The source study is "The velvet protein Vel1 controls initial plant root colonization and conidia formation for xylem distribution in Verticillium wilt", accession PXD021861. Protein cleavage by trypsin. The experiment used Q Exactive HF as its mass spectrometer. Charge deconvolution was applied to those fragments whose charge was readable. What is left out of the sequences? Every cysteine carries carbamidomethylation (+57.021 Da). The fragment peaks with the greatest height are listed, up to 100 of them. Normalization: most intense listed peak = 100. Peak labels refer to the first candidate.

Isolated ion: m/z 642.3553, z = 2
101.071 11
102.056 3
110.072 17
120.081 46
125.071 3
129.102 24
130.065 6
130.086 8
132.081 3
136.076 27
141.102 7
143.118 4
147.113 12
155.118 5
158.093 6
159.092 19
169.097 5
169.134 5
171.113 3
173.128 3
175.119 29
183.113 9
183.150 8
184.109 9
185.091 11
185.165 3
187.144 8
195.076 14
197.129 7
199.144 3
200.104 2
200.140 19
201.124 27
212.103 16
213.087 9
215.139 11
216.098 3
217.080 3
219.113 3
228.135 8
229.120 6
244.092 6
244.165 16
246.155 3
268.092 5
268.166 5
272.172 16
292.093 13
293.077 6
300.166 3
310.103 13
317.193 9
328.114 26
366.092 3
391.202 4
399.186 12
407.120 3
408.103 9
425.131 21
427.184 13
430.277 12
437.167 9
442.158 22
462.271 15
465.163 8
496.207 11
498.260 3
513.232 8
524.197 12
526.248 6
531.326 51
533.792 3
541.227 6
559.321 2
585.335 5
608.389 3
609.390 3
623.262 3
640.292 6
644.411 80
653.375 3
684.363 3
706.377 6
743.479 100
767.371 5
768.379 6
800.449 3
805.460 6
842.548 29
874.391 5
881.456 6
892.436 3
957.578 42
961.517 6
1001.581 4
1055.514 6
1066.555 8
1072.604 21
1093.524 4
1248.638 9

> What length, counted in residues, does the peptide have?
12 residues in total.

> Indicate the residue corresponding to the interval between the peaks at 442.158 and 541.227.
The two peaks differ by 99.069; this matches valine (V), residue mass 99.068.

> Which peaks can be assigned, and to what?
[(158.093, "y1-NH3+"), (175.119, "y1+"), (184.109, "a2+"), (185.091, "int(PD-CO)"), (187.144, "int(IT-CO)"), (195.076, "b2-NH3+"), (197.129, "int(IT-H2O)"), (199.144, "int(VV)"), (212.103, "b2+"), (213.087, "int(PD)"), (215.139, "int(IT)"), (246.155, "y2+"), (300.166, "y3-NH3+"), (310.103, "b3-NH3+"), (317.193, "y3+"), (328.114, "int(PDD)"), (425.131, "b4-NH3+"), (427.184, "int(PDDV)"), (430.277, "y4+"), (442.158, "b4+"), (513.232, "a5+"), (524.197, "b5-NH3+"), (526.248, "int(PDDVV)"), (531.326, "y5+"), (541.227, "b5+"), (585.335, "y11++"), (640.292, "b6+"), (644.411, "y6+"), (743.479, "y7+"), (842.548, "y8+"), (957.578, "y9+"), (1072.604, "y10+")]

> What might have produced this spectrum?
NPDDVVITLAAR (prob. 90%)

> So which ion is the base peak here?
The peak at m/z 743.479 is the ion y7+, which here means the last 7 residues (VITLAAR), charge 1+.

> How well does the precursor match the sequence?
m/z calculated: 642.3513. Resulting error: +6.2 ppm.

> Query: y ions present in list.
y1, y2, y3, y4, y5, y6, y7, y8, y9, y10 and y11.

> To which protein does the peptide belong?
3-ketoacyl-CoA thiolase (BJF96_g5580, A0A2J8C2M8), residues 24 to 35.